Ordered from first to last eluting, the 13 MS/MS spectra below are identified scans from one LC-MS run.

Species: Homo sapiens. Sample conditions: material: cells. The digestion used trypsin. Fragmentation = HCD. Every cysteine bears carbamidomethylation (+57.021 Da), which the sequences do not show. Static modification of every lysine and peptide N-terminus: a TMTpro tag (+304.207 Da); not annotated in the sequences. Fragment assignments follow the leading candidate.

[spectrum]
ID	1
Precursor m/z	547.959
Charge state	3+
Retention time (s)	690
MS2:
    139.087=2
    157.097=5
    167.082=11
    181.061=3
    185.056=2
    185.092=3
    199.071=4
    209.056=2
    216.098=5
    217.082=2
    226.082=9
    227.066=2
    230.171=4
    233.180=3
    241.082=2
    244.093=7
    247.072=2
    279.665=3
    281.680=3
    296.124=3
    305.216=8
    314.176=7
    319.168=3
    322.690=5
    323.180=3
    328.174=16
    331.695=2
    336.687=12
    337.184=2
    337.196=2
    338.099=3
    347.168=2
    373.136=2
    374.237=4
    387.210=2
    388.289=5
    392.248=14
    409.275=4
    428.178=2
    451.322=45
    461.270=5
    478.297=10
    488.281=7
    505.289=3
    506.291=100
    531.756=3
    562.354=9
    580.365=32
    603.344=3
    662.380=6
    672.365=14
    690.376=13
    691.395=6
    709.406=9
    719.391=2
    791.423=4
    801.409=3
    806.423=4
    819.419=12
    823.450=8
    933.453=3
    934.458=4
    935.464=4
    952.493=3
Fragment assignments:
451.322  y1+ +K
580.365  y2+ +E
709.406  y3+ +E
823.450  y4+ +N
952.493  y5+ +E
392.248  b1+ +S
506.291  b2+ +N
603.344  b3+ +P
690.376  b4+ +S
819.419  b5+ +E
562.354  y2-H2O+
281.680  y2-H2O++
691.395  y3-H2O+
806.423  y4-NH3+
935.464  y5-NH3+
488.281  b2-H2O+
672.365  b4-H2O+
801.409  b5-H2O+
478.297  a2+
662.380  a4+
791.423  a5+
157.097  internal PS-CO
167.082  internal PS-H2O
185.092  internal PS
199.071  internal SE-H2O
216.098  internal EN-CO
217.082  internal SE
226.082  internal EN-H2O
244.093  internal EN
373.136  internal ENE
428.178  internal NPSE
305.216  intact tag
Leading candidate: SNPSENEEK [almost certain]

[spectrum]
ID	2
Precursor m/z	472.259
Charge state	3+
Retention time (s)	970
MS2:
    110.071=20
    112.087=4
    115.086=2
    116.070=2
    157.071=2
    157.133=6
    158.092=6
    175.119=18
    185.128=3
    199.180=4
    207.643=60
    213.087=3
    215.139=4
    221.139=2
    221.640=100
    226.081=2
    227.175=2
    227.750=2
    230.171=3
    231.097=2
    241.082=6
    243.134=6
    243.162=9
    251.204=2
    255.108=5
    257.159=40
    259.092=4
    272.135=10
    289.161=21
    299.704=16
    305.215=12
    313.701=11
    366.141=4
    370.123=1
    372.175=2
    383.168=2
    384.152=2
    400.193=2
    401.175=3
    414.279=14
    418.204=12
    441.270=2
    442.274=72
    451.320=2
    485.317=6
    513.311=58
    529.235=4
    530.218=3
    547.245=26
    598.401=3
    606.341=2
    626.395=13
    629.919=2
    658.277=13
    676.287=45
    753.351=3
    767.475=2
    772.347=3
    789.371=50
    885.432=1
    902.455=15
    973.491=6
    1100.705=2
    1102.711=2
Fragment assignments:
175.119  y1+ +R
289.161  y2+ +N
418.204  y3+ +E
547.245  y4+ +E
676.287  y5+ +E
789.371  y6+ +L
902.455  y7+ +L
973.491  y8+ +A
442.274  b1+ +H
221.640  b1++
513.311  b2+ +A
257.159  b2++
626.395  b3+ +L
313.701  b3++
158.092  y1-NH3+
272.135  y2-NH3+
400.193  y3-H2O+
401.175  y3-NH3+
529.235  y4-H2O+
530.218  y4-NH3+
658.277  y5-H2O+
772.347  y6-NH3+
885.432  y7-NH3+
414.279  a1+
485.317  a2+
598.401  a3+
157.133  internal AL-CO
185.128  internal AL
199.180  internal LL-CO
215.139  internal LE-CO
227.175  internal LL
231.097  internal EE-CO
241.082  internal EE-H2O
243.134  internal LE
259.092  internal EE
372.175  internal LEE
110.071  H immonium
112.087  R-NH3 immonium
305.215  intact tag
Leading candidate: HALLEEENR [almost certain]

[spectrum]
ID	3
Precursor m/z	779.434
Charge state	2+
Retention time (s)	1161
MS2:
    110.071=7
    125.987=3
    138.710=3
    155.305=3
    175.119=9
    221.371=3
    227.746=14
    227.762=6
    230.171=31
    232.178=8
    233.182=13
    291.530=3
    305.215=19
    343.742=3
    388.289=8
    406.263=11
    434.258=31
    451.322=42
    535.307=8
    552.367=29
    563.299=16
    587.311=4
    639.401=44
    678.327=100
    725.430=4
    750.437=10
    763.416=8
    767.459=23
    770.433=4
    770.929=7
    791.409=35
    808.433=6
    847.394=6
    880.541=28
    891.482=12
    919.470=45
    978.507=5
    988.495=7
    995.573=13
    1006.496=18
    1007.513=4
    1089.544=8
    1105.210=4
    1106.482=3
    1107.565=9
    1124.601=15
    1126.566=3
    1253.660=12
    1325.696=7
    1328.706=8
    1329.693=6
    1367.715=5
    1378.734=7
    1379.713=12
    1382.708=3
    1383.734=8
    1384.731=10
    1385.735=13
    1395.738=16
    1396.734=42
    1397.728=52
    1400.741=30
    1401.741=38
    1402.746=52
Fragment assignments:
451.322  y1+ +K
552.367  y2+ +T
639.401  y3+ +S
767.459  y4+ +Q
880.541  y5+ +L
995.573  y6+ +D
1124.601  y7+ +E
434.258  b1+ +E
563.299  b2+ +E
678.327  b3+ +D
791.409  b4+ +L
919.470  b5+ +Q
1006.496  b6+ +S
750.437  y4-NH3+
988.495  b6-H2O+
1089.544  b7-H2O+
406.263  a1+
535.307  a2+
763.416  a4+
978.507  a6+
770.433  p-H2O++
770.929  p-NH3++
305.215  intact tag
Leading candidate: EEDLQSTK [almost certain]

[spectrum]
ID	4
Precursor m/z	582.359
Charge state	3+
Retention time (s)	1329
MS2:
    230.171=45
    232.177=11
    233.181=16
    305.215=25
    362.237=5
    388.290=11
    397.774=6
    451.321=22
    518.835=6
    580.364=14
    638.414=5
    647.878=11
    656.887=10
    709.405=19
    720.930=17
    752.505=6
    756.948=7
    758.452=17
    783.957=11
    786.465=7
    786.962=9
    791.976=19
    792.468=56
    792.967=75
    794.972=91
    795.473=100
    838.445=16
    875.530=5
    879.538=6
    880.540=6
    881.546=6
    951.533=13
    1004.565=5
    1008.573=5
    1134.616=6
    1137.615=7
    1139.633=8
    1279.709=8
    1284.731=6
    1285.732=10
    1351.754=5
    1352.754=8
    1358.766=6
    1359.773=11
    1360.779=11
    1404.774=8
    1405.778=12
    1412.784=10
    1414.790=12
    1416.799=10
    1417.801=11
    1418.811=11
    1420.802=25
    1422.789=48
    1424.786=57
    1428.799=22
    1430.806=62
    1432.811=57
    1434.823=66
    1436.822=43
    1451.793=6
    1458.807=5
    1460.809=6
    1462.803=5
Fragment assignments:
451.321  y1+ +K
580.364  y2+ +E
709.405  y3+ +E
838.445  y4+ +E
951.533  y5+ +L
362.237  b1+ +G
397.774  b2++ +K
518.835  b4++ +LE
647.878  b6++ +EE
305.215  intact tag
Leading candidate: GKLEEEK [highly likely]

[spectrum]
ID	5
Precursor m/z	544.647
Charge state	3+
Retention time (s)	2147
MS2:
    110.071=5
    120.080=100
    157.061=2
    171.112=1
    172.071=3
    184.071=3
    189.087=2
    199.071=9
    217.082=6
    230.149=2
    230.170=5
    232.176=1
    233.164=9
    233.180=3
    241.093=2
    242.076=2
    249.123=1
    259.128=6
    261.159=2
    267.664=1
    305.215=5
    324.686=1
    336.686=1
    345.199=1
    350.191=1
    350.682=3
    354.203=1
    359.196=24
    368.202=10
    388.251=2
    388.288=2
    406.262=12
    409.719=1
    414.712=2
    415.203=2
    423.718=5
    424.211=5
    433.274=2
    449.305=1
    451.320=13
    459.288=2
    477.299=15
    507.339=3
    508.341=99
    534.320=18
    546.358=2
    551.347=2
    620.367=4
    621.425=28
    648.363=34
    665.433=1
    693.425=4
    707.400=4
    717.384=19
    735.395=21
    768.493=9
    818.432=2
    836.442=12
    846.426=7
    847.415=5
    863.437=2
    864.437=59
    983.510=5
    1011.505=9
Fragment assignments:
451.320  y1+ +K
508.341  y2+ +G
621.425  y3+ +L
768.493  y4+ +F
406.262  b1+ +T
477.299  b2+ +A
534.320  b3+ +G
648.363  b4+ +N
735.395  b5+ +S
864.437  b6+ +E
1011.505  b7+ +F
459.288  b2-H2O+
717.384  b5-H2O+
846.426  b6-H2O+
847.415  b6-NH3+
449.305  a2+
620.367  a4+
707.400  a5+
836.442  a6+
983.510  a7+
171.112  internal LG
172.071  internal GN
189.087  internal SE-CO
199.071  internal SE-H2O
217.082  internal SE
233.164  internal FL-CO
261.159  internal FL
120.080  F immonium
305.215  intact tag
Leading candidate: TAGNSEFLGK [almost certain]

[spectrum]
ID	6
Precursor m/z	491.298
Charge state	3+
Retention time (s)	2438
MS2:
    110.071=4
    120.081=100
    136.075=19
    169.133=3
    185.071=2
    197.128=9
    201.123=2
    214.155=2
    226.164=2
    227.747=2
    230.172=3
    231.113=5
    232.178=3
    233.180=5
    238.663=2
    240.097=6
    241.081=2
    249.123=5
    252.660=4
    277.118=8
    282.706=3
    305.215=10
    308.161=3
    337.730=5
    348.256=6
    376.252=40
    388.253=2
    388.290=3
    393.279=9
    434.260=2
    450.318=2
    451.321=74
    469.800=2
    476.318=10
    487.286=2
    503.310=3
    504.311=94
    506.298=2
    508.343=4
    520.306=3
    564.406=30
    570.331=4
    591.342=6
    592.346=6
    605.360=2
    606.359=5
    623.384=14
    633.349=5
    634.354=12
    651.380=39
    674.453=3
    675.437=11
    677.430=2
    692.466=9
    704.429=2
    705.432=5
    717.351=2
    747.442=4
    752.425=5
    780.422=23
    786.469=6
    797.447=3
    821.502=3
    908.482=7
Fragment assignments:
451.321  y1+ +K
226.164  y1++
564.406  y2+ +L
282.706  y2++
692.466  y3+ +Q
821.502  y4+ +E
376.252  b1+ +A
504.311  b2+ +Q
651.380  b3+ +F
780.422  b4+ +E
908.482  b5+ +Q
674.453  y3-H2O+
675.437  y3-NH3+
487.286  b2-NH3+
634.354  b3-NH3+
348.256  a1+
476.318  a2+
623.384  a3+
752.425  a4+
249.123  internal FE-CO
277.118  internal FE
120.081  F immonium
305.215  intact tag
Leading candidate: AQFEQLK [almost certain]

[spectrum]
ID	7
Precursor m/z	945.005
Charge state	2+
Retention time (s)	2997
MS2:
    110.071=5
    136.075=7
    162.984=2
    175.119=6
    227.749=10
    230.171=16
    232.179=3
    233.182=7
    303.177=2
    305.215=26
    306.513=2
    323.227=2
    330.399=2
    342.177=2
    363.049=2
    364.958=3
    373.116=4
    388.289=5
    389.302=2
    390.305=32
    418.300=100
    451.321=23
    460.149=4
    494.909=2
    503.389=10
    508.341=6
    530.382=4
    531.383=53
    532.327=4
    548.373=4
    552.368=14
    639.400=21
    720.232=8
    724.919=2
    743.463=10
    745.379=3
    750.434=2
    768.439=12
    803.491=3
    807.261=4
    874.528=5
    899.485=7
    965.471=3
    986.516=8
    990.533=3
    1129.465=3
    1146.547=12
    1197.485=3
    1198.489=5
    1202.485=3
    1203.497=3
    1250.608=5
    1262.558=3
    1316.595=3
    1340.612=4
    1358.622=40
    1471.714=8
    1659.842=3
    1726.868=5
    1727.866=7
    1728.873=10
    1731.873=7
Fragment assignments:
451.321  y1+ +K
552.368  y2+ +T
639.400  y3+ +S
768.439  y4+ +E
899.485  y5+ +M
986.516  y6+ +S
1146.547  y7+ +C
1358.622  y9+ +PD
1471.714  y10+ +I
418.300  b1+ +I
531.383  b2+ +I
743.463  b4+ +PD
990.533  b6+ +CS
1250.608  b8+ +ME
750.434  y4-H2O+
1340.612  y9-H2O+
390.305  a1+
503.389  a2+
373.116  internal PDC
460.149  internal PDCS
720.232  internal PDCSME
305.215  intact tag
Leading candidate: IIPDCSMESTK [almost certain]

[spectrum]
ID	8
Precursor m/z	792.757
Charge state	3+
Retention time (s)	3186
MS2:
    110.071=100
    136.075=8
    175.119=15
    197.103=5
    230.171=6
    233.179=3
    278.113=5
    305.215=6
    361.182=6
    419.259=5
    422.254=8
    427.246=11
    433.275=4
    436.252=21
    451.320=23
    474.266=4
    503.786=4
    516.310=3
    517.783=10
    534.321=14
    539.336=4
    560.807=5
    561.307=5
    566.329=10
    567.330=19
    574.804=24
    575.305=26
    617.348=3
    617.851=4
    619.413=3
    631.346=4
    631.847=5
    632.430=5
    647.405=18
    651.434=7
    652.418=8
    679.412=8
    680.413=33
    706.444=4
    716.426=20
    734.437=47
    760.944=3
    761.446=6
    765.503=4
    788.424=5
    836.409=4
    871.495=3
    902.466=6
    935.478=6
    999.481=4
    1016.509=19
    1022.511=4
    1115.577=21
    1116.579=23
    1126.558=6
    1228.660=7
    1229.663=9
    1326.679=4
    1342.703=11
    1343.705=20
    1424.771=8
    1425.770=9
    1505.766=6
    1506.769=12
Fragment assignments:
175.119  y1+ +R
361.182  y3+ +GE
474.266  y4+ +L
788.424  y7+ +SNI
902.466  y8+ +N
1016.509  y9+ +N
1115.577  y10+ +V
1228.660  y11+ +I
1342.703  y12+ +N
1505.766  y13+ +Y
433.275  b2+ +GA
534.321  b3+ +T
647.405  b4+ +L
734.437  b5+ +S
871.495  b6+ +H
436.252  b6++
517.783  b7++ +Y
574.804  b8++ +N
631.346  b9++ +I
999.481  y9-NH3+
516.310  b3-H2O+
716.426  b5-H2O+
427.246  b6-H2O++
619.413  a4+
706.444  a5+
278.113  internal YN
110.071  H immonium
136.075  Y immonium
305.215  intact tag
575.305  b8++ iso1
631.847  b9++ iso1
1116.579  y10+ iso1
1229.663  y11+ iso1
Leading candidate: GATLSHYNIVNNSNILGER [almost certain]

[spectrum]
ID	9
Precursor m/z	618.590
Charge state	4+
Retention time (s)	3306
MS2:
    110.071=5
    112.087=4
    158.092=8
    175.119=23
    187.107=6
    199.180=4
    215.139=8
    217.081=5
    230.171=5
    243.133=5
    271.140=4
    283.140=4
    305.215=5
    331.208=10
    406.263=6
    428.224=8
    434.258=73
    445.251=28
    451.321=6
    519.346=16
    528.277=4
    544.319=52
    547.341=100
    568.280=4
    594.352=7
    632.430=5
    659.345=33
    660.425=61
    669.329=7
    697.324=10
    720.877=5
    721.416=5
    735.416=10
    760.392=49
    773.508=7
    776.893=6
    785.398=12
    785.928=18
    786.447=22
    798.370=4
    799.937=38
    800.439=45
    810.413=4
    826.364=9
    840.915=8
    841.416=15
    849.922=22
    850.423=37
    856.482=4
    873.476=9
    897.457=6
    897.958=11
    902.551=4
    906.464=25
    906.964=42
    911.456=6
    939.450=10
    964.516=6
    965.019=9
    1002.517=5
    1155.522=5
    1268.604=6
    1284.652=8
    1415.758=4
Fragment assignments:
175.119  y1+ +R
331.208  y3+ +GV
445.251  y4+ +N
544.319  y5+ +V
659.345  y6+ +D
760.392  y7+ +T
873.476  y8+ +L
1002.517  y9+ +E
1284.652  y12+ +PGQ
720.877  y13++ +R
785.398  y14++ +E
849.922  y15++ +E
906.464  y16++ +I
434.258  b1+ +E
547.341  b2+ +I
660.425  b3+ +I
773.508  b4+ +I
902.551  b5+ +E
594.352  b7++ +ER
735.416  b10++ +PGQ
799.937  b11++ +E
856.482  b12++ +L
964.516  b14++ +TD
158.092  y1-NH3+
428.224  y4-NH3+
776.893  y14-NH3++
840.915  y15-H2O++
841.416  y15-NH3++
897.457  y16-H2O++
897.958  y16-NH3++
406.263  a1+
519.346  a2+
632.430  a3+
215.139  internal LT
217.081  internal TD
243.133  internal IE
271.140  internal VNG
283.140  internal PGQ
528.277  internal IEER
112.087  R-NH3 immonium
305.215  intact tag
800.439  b11++ iso1
850.423  y15++ iso1
906.964  y16++ iso1
965.019  b14++ iso1
Leading candidate: EIIIEERPGQELTDVNGVR [almost certain]

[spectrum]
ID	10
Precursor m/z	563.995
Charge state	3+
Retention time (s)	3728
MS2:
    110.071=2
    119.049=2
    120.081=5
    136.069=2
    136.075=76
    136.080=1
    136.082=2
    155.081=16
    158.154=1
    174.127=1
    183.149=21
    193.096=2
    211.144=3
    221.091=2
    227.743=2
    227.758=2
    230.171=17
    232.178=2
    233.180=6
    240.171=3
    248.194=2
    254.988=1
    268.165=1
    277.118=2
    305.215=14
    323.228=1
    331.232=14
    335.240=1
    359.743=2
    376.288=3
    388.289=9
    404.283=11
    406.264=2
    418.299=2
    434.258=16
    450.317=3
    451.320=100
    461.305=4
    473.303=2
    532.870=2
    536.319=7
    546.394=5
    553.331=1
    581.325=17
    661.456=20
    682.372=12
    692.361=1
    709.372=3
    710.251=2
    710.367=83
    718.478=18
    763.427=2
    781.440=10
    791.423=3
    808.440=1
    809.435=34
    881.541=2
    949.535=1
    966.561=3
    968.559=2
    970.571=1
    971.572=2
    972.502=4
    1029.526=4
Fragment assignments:
451.320  y1+ +K
661.456  y3+ +PI
331.232  y3++
718.478  y4+ +G
359.743  y4++
881.541  y5+ +Y
434.258  b1+ +E
581.325  b2+ +F
710.367  b3+ +E
809.435  b4+ +V
972.502  b5+ +Y
1029.526  b6+ +G
546.394  y2-H2O+
692.361  b3-H2O+
791.423  b4-H2O+
406.264  a1+
553.331  a2+
682.372  a3+
781.440  a4+
155.081  internal GP
183.149  internal PI-CO
193.096  internal YG-CO
211.144  internal PI
221.091  internal YG
268.165  internal GPI
277.118  internal FE
120.081  F immonium
136.075  Y immonium
305.215  intact tag
Leading candidate: EFEVYGPIK [almost certain]

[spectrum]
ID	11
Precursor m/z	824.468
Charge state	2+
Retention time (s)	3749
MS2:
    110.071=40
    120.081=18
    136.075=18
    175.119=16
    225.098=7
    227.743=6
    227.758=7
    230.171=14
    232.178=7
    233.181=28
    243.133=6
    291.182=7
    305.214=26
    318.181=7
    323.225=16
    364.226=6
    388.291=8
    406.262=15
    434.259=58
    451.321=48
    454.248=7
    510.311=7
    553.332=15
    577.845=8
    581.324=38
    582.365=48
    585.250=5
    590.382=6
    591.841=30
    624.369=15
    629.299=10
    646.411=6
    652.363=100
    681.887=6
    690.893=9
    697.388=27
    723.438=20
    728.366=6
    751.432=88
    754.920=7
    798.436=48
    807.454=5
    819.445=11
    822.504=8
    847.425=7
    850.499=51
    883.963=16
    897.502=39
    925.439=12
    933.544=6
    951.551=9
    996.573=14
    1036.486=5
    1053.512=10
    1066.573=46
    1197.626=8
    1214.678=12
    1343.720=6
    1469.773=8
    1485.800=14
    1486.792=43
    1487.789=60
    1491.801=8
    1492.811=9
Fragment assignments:
451.321  y1+ +K
582.365  y2+ +M
697.388  y3+ +D
798.436  y4+ +T
897.502  y5+ +V
996.573  y6+ +V
1214.678  y8+ +FA
434.259  b1+ +E
581.324  b2+ +F
652.363  b3+ +A
751.432  b4+ +V
850.499  b5+ +V
951.551  b6+ +T
1066.573  b7+ +D
1197.626  b8+ +M
933.544  b6-H2O+
406.262  a1+
553.332  a2+
624.369  a3+
723.438  a4+
822.504  a5+
318.181  internal FAV
120.081  F immonium
305.214  intact tag
Leading candidate: EFAVVTDMK [almost certain]

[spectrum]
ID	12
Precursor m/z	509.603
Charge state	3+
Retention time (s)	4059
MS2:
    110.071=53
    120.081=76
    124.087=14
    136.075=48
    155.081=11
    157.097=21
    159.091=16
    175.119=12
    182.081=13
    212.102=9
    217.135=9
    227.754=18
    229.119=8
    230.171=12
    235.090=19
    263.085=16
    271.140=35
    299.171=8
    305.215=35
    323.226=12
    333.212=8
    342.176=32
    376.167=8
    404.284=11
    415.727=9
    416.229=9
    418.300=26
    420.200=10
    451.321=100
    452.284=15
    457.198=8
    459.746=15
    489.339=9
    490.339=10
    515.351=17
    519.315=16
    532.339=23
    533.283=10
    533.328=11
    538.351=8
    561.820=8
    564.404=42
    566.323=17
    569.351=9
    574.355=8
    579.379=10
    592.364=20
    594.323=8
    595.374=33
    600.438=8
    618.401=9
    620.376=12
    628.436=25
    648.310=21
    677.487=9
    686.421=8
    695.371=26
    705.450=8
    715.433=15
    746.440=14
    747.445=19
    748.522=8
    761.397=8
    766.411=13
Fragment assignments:
175.119  y1+ +R
420.200  y3+ +MN
533.283  y4+ +I
648.310  y5+ +D
761.397  y6+ +L
452.284  b1+ +F
566.323  b2+ +N
695.371  b3+ +E
766.411  b4+ +A
120.081  F immonium
305.215  intact tag
Leading candidate: FNEALDIMNR [almost certain]

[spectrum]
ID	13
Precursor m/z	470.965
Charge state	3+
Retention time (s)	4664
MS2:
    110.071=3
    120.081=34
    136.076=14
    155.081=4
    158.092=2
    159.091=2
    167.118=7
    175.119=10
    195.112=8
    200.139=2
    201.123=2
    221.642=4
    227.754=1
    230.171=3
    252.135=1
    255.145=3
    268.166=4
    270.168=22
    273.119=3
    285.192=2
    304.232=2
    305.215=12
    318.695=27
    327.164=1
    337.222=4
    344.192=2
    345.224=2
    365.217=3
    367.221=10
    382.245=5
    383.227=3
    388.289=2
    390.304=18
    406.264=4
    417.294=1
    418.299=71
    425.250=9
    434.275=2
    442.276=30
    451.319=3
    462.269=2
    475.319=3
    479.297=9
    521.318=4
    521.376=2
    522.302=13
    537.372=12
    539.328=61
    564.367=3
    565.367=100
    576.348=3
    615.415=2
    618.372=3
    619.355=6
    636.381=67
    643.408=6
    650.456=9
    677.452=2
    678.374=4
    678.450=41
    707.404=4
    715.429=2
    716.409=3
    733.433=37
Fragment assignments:
175.119  y1+ +R
345.224  y3+ +GI
442.276  y4+ +P
221.642  y4++
539.328  y5+ +P
270.168  y5++
636.381  y6+ +P
318.695  y6++
733.433  y7+ +P
367.221  y7++
418.299  b1+ +I
565.367  b2+ +F
678.450  b3+ +L
158.092  y1-NH3+
425.250  y4-NH3+
522.302  y5-NH3+
619.355  y6-NH3+
716.409  y7-NH3+
390.304  a1+
537.372  a2+
650.456  a3+
155.081  internal PG
167.118  internal PP-CO
195.112  internal PP
252.135  internal PPG
268.166  internal PGI
365.217  internal PPGI
462.269  internal PPPGI
120.081  F immonium
305.215  intact tag
Leading candidate: IFLPPPPGIR [almost certain]